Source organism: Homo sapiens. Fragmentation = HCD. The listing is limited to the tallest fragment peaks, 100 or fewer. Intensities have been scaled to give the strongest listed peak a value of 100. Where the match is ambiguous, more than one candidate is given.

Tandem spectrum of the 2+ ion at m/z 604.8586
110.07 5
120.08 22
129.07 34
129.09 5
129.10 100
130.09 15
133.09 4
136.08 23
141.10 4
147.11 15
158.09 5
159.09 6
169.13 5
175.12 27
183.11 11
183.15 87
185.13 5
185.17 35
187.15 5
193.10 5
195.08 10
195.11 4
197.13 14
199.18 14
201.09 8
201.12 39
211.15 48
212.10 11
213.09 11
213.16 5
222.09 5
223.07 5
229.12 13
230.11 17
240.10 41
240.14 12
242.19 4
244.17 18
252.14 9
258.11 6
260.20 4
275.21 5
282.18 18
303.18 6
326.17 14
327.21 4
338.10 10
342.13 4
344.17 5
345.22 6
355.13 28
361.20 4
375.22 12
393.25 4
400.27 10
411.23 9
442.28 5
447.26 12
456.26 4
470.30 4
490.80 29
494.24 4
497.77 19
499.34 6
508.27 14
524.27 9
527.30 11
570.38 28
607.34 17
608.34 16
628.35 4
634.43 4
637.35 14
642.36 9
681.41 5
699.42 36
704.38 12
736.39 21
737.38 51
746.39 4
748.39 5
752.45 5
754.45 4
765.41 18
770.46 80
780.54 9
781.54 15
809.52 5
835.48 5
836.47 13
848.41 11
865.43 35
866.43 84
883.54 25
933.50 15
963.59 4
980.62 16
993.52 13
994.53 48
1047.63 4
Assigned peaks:
147.11 → y1
244.17 → y2
400.27 → y3
499.34 → y4
570.38 → y5
699.42 → y6
770.46 → y7
883.54 → y8
442.28 → y8(2+)
490.80 → y9(2+)
229.12 → b2
326.17 → b3
129.10 → y1-18
130.09 → y1-17
681.41 → y6-18
752.45 → y7-18
201.12 → a2
282.18 → int. PLA
327.21 → int. AVR
411.23 → int. PLAE
456.26 → int. EAVR
Peptide call: DLPLAEAVRPK
Probability: 99%
Error: +8.4 ppm; Order not shown by the fragments: D1-L2
Further peaks fit a co-eluting peptide: LVKEEVFWR/2 at m/z 603.34, with y1 175.12, b2 213.16, y2 361.20, b4 470.30, y3 508.27, y5 736.39, y6 865.43, y7 993.52